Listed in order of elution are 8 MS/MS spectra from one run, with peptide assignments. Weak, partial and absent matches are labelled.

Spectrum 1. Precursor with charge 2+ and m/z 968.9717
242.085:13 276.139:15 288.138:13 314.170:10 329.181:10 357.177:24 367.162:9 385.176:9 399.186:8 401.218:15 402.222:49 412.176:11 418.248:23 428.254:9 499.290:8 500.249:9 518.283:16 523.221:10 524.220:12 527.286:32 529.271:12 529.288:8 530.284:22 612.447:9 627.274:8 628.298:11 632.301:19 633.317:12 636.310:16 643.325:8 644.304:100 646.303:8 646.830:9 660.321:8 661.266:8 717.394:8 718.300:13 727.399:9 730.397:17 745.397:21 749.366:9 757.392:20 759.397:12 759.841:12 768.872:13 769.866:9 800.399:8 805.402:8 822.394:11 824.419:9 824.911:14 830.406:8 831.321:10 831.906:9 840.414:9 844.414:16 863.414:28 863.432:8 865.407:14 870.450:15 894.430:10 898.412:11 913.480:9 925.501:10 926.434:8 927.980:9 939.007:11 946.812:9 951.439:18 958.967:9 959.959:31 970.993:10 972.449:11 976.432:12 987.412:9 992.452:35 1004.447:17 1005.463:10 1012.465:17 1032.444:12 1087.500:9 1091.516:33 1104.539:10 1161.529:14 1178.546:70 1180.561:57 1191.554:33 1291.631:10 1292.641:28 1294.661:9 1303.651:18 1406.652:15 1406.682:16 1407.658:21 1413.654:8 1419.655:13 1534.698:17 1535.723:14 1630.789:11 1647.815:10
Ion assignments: no ion series assigned
Best hit: not identified

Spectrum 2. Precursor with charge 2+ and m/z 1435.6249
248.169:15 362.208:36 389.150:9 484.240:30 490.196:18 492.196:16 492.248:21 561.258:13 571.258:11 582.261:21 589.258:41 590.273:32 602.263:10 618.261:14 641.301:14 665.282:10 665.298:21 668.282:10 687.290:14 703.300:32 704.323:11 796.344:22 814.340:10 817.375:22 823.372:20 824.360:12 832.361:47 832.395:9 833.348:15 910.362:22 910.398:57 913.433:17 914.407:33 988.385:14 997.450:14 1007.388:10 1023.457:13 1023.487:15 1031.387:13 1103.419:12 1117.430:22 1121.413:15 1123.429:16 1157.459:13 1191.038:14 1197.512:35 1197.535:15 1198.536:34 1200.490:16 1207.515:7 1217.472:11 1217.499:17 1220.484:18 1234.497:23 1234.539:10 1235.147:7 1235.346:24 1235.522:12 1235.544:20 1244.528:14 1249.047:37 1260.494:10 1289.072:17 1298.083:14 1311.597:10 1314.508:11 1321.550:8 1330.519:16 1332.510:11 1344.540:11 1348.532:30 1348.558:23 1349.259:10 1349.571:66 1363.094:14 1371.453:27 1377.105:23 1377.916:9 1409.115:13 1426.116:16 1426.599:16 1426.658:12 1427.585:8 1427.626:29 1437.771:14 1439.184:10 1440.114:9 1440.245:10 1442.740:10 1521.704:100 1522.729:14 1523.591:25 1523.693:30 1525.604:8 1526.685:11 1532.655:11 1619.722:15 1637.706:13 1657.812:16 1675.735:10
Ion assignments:
  362.208 y3+ +NTK
  665.298 y5+ +C(+71.04)E
  823.372 y7+ +GT
  910.398 y8+ +S
  1023.487 y9+ +L
  1197.535 y10+ +C(+71.04)
  1521.704 y13+ +PNI
  1191.038 y20++
  1298.083 y22++ +VD
  490.196 b4+
  589.258 b5+ +V
  703.300 b6+ +N
  832.361 b7+ +E
  1121.413 b9+ +C(+71.04)D
  1234.497 b10+ +L
  1349.571 b11+ +N(+0.98)
  704.323 y12-NH3++
  1619.722 y14-NH3+
  1289.072 y22-H2O++
  571.258 b5-H2O+
  814.340 b7-H2O+
  988.385 b8-H2O+
  1103.419 b9-H2O+
  1217.472 b10-NH3+
  1332.510 b11-NH3+
  1321.550 a11+
  1426.599 p-H2O++
  389.150 internal C(+71.04)VD
Best hit: TC(+71.04)VDVNEC(+71.04)DLN(+0.98)PNIC(+71.04)LSGTC(+71.04)ENTK (0.55); or TC(+71.04)VDVNEC(+71.04)DLNPNIC(+71.04)LSGTC(+71.04)ENTK isolated at M+1 (0.20); or TC(+71.04)VDVN(+0.98)EC(+71.04)DLNPNIC(+71.04)LSGTC(+71.04)ENTK (0.15)

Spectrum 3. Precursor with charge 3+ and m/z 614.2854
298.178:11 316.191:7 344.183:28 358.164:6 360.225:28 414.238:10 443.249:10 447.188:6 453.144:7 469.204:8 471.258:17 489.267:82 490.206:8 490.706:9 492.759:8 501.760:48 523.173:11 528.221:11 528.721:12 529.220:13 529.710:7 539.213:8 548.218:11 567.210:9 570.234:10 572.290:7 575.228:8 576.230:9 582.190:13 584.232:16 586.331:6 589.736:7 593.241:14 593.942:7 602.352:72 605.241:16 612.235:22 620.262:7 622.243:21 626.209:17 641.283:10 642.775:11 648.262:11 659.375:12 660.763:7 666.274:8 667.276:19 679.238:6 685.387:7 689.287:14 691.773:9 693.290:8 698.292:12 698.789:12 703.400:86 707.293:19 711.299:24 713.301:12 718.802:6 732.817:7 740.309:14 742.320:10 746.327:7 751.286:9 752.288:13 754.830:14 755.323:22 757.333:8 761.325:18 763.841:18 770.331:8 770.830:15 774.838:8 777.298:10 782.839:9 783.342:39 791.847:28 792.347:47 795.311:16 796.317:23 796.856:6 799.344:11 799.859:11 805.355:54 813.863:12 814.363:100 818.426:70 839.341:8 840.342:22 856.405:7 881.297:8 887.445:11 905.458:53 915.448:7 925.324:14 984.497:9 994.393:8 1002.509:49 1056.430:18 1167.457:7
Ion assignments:
  360.225 y3+ +NVK
  489.267 y4+ +E
  602.352 y5+ +I
  703.400 y6+ +T
  818.426 y7+ +D
  905.458 y8+ +S
  1002.509 y9+ +P
  501.760 y9++
  813.863 y14++
  316.191 b3+ +TIT
  839.341 b7+
  471.258 y4-H2O+
  685.387 y6-H2O+
  887.445 y8-H2O+
  984.497 y9-H2O+
  492.759 y9-H2O++
  754.830 y13-NH3++
  805.355 y14-NH3++
  298.178 b3-H2O+
  344.183 internal TIE
Best hit: TITLEVEPSDTIENVK with an iron(III) ion in place of three protons (+52.911 Da) (unlocalised) (0.90)

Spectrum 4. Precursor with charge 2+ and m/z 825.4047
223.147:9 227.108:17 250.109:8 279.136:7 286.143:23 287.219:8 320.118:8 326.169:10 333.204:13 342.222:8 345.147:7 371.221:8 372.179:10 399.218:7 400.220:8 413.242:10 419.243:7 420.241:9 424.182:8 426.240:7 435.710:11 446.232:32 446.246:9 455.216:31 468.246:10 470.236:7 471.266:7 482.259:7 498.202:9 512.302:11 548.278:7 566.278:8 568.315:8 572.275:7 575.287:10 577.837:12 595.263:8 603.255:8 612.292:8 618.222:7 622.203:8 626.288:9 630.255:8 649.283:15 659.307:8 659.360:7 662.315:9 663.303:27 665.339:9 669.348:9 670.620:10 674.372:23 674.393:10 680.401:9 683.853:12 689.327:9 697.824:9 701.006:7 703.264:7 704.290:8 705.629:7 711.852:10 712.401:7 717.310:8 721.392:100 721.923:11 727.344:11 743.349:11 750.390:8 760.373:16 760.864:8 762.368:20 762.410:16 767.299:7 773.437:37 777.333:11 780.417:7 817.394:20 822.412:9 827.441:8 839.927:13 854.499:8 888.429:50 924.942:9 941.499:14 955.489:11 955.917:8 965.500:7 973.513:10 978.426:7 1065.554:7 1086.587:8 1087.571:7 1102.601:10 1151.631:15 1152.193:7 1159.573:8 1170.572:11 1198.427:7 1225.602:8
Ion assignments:
  446.232 y5+
  760.373 y8+ +GWA
  817.394 y9+ +G
  888.429 y10+ +A
  626.288 y13++ +LC(+47.98)V
  286.143 b3+ +VDA
  399.218 b4+ +I
  512.302 b5+ +L
  663.303 b6+ +C(+47.98)
  762.368 b7+ +V
  743.349 y8-NH3+
  372.179 y8-NH3++
Best hit: VDAILC(+47.98)VAGGWAGGNAK (0.90)
Mods: trioxidation on C6; Chemical formula: C70H112N20O24S; Precursor error: +4.2 ppm; Bond coverage: 8 of 16; Residues whose order the peaks leave open: V1-A3, G10-A12, G13-K17

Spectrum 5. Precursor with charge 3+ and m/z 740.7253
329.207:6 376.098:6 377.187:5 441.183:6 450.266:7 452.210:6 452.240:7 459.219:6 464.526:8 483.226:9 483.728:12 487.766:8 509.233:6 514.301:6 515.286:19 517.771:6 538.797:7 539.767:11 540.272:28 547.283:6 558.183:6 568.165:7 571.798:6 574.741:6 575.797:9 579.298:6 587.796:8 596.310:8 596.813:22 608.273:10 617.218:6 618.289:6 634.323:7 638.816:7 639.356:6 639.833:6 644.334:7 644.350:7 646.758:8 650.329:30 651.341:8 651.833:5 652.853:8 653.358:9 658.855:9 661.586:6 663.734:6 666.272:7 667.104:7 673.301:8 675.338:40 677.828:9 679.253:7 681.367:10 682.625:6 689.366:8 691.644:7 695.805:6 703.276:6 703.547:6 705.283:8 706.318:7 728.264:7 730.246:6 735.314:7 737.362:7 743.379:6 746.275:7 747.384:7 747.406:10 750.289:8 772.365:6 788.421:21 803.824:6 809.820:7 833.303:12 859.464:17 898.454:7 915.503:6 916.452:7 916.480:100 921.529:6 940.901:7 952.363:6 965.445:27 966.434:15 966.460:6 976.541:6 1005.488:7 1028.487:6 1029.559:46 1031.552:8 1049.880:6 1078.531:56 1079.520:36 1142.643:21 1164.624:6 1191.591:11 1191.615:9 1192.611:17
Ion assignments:
  675.338 y6+
  788.421 y7+ +I
  859.464 y8+ +A
  916.480 y9+ +G
  1029.559 y10+ +I
  515.286 y10++
  1142.643 y11+ +L
  650.329 b6+
  737.362 b7+ +S
  965.445 b9+ +NN
  483.226 b9++
  1078.531 b10+ +L
  539.767 b10++
  1191.615 b11+ +L
  596.310 b11++
  652.853 b12++ +I
  681.367 b13++ +G
  898.454 y9-H2O+
  587.796 b11-NH3++
  644.334 b12-NH3++
  653.358 b12++ 13C
Best hit: GHLDNISNNLLIGAINIEN(+0.98)GK (0.70); or GHLDNISNNLLIGAIN(+0.98)IENGK (0.15)

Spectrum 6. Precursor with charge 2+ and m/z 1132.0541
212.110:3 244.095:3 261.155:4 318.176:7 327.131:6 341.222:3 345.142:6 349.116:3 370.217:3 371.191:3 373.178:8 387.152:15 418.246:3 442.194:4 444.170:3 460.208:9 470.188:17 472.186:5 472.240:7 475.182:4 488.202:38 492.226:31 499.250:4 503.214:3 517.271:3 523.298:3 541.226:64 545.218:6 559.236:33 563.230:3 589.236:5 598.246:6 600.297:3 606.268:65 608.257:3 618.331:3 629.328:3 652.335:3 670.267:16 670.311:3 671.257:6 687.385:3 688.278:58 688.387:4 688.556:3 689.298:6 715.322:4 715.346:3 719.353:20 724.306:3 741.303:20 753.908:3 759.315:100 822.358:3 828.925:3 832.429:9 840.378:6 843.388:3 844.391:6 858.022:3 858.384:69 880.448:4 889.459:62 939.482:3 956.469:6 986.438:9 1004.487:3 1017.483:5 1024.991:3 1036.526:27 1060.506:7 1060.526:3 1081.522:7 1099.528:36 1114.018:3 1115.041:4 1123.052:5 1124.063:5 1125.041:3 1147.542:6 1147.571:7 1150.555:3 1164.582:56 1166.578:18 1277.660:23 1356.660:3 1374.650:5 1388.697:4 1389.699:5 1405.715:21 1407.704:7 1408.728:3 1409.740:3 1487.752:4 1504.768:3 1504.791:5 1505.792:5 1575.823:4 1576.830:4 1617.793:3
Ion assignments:
  261.155 y2+ +NK
  318.176 y3+ +G
  492.226 y4+ +C(+71.04)
  606.268 y5+ +N
  719.353 y6+ +I
  832.429 y7+ +L
  889.459 y8+ +G
  1036.526 y9+ +F
  1164.582 y10+ +Q
  1277.660 y11+ +I
  1405.715 y12+ +Q
  1504.791 y13+ +V
  1575.823 y14+ +A
  387.152 b4+
  488.202 b5+ +T
  559.236 b6+ +A
  688.278 b7+ +E
  759.315 b8+ +A
  858.384 b9+ +V
  986.438 b10+ +Q
  1099.528 b11+ +I
  1374.650 b13+ +QF
  589.236 y5-NH3+
  1147.542 y10-NH3+
  1388.697 y12-NH3+
  1487.752 y13-NH3+
  470.188 b5-H2O+
  541.226 b6-H2O+
  670.267 b7-H2O+
  671.257 b7-NH3+
  741.303 b8-H2O+
  840.378 b9-H2O+
  1081.522 b11-H2O+
  1356.660 b13-H2O+
  1123.052 p-H2O++
  371.191 internal AEAV
  517.271 internal QIQF
  1389.699 y12-NH3+ 13C
  1505.792 y13+ 13C
  1576.830 y14+ 13C
Best hit: (+43.01)-TANGTAEAVQIQFGLINC(+71.04)GNK (0.90)
Mods: carbamylation on the N-terminus and propionamide on C18; Chemical formula: C95H155N29O33S; Precursor error: -5.6 ppm; Bond coverage: 16 of 20; Residues whose order the peaks leave open: T1-G4, N20-K21

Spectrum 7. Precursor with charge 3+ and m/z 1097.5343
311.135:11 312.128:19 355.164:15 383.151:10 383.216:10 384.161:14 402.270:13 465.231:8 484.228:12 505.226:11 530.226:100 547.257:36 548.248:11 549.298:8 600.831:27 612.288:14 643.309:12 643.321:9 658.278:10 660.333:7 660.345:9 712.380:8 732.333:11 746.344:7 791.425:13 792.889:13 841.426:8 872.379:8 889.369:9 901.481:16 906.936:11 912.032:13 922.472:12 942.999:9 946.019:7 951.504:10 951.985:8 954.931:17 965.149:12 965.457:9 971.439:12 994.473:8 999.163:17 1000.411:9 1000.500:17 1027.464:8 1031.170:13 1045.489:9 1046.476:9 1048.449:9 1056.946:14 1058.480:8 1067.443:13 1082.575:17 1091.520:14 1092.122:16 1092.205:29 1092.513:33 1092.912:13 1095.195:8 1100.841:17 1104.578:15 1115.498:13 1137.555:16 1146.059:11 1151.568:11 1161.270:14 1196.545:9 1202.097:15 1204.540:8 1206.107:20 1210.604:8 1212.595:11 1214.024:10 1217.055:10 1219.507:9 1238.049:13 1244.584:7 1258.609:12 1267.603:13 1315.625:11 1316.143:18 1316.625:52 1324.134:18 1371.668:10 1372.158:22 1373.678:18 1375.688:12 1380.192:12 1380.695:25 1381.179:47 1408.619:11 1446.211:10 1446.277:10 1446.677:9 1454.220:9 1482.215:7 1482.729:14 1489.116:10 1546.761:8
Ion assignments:
  402.270 y4+
  901.481 y9+
  600.831 y12++ +PTT
  1137.555 y21++
  1258.609 y23++ +NQ
  1316.143 y24++ +N(+0.98)
  1446.211 y26++ +FL
  1031.170 y28+++ +EA
  547.257 b5+
  660.333 b6+ +L
  1408.619 b12+
  1316.625 b23++
  311.135 b3-H2O+
  383.151 b4-NH3+
  530.226 b5-NH3+
  643.309 b6-NH3+
  872.379 b8-NH3+
  906.936 b16-H2O++
  971.439 b17-H2O++
  1372.158 b25-NH3++
  1091.520 p-H2O+++
Best hit: QAEAFLN(+0.98)NQEYVLAHTEMPTTLEGAEAAIK (0.45); or QAEAFLNN(+0.98)QEYVLAHTEMPTTLEGAEAAIK (0.20); or other (0.35)

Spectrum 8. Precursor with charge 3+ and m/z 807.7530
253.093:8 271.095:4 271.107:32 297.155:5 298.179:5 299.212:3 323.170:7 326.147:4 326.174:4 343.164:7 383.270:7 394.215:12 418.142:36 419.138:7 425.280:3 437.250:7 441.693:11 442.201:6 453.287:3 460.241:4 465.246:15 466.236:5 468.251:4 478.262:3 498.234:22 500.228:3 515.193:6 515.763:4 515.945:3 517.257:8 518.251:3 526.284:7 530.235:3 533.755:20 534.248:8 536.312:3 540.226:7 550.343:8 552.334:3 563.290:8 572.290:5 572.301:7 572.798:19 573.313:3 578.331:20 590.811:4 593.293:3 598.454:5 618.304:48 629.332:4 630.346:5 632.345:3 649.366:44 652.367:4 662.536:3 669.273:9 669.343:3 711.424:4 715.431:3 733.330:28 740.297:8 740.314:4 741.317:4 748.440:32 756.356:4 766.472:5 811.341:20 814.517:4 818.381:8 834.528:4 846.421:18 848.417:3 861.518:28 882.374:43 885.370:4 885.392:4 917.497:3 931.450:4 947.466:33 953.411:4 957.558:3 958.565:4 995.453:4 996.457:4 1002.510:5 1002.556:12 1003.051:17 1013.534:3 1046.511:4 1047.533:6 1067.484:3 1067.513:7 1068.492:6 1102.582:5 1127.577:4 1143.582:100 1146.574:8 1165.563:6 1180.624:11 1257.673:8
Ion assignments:
  517.257 y4+
  618.304 y5+ +T
  733.330 y6+ +D
  846.421 y7+ +L
  947.466 y8+ +T
  1046.511 y9+ +V
  1143.582 y10+ +P
  572.290 y10++
  1002.556 y20++
  418.142 b4+
  515.193 b5+ +P
  669.273 b7+ +PG
  740.297 b8+ +A
  811.341 b9+ +A
  882.374 b10+ +A
  995.453 b11+ +I
  1165.563 b13+ +AV
  500.228 y4-NH3+
  563.290 y10-H2O++
  297.155 internal PGAA
  323.170 internal PPGA
  465.246 internal PPGAAA
  526.284 internal PVTLD
  996.457 b11+ 13C
  1003.051 y20++ 13C
Best hit: (+27.99)-NSGMPPGAAAIAVLPVTLDTPMNR (0.85); or other (0.15)
Mods: formylation on the N-terminus; Chemical formula: C104H173N29O33S2; Precursor error: +7.4 ppm; Bond coverage: 15 of 23; Residues whose order the peaks leave open: N1-M4, P6-G7, A12-V13, P21-R24

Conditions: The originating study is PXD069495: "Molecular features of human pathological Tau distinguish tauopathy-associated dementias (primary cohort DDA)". Organism(s): Homo sapiens. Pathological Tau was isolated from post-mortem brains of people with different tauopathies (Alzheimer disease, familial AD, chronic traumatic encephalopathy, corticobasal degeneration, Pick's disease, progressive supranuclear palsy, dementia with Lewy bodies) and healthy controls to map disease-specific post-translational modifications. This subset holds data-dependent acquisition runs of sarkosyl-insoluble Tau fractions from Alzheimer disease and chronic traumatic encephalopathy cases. Experimental condition: material: cerebral cortex; clinical group: Alzheimer disease; extract: sarkosyl-insoluble fraction. Enzyme: trypsin. Mass spectrometer used: timsTOF Pro.